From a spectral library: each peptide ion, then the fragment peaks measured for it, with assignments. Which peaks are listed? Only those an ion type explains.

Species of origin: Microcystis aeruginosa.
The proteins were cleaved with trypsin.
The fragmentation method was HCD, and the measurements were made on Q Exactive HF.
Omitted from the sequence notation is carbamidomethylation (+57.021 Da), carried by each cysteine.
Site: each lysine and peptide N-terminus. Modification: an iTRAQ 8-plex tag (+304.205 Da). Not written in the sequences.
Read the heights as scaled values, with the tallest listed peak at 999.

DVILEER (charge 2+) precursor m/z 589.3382
102.055|71 imm. E,
112.087|82 imm. R-NH3,
157.108|34 y1-H2O,
158.092|204 y1-NH3,
175.119|999 y1,
213.159|47 int(VI),
227.174|40 int(IL),
243.134|67 int(LE),
259.092|79 int(EE),
286.151|39 y2-H2O,
287.135|100 y2-NH3,
304.161|776 y2,
305.209|58 cleaved tag,
420.236|788 b1,
433.205|42 y3,
491.317|62 a2,
519.305|419 b2,
529.264|44 y4-NH3,
546.286|88 y4,
632.388|297 b3,
659.371|95 y5,
745.471|128 b4,
758.440|403 y6
Reliability: 99%

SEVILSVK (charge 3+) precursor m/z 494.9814
102.055|79 imm. E,
305.209|204 cleaved tag,
392.242|95 b1,
451.315|980 y1,
493.289|74 a2,
503.273|93 b2-H2O,
521.285|768 b2,
550.385|169 y2,
592.358|164 a3,
620.353|999 b3,
637.416|241 y3,
733.436|345 b4,
750.501|72 y4,
846.522|112 b5,
915.543|55 b6-H2O
Reliability: 99%